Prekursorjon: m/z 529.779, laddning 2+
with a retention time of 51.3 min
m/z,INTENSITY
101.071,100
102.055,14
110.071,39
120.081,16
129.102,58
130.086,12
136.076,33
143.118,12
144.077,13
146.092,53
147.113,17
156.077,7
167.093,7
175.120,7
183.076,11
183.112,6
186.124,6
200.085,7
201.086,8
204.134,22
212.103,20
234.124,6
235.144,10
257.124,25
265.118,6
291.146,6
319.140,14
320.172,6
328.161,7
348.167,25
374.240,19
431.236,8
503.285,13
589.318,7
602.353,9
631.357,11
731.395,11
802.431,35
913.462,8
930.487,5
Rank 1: [+57.0215]-AQAEVEGLGK, 90%
Mods: carbamidomethylation on the N-terminus | Formula: C44H75N13O17 | Explained intensity: 55% | Backbone bonds with an ion: 8 of 9 | Source protein: Plectin (PLEC, Q15149) | Neutral mass: 1057.543 Da | Stretches of unproven order: G7-L8
Peak annotations: 101.07 [a1+], 129.10 [y1-H2O+], 802.43 [y8+], 257.12 [b2+], 204.13 [y2+], 374.24 [y4+], 147.11 [y1+], 102.06 [Imm-E], 503.29 [y5+], 130.09 [y1-NH3+], 183.08 [internal-AE-H2O], 731.40 [y7+], 602.35 [y6+], 201.09 [internal-AE], 913.46 [y9-NH3+], 328.16 [b3+], 186.12 [y2-H2O+], 930.49 [y9+]

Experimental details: The specimen is from Homo sapiens. Recorded for this sample: material: skin stratum corneum (tape strip); clinical group: actinic keratosis lesion. Proteolysis: trypsin. MS/MS on Q Exactive, fragmentation by HCD.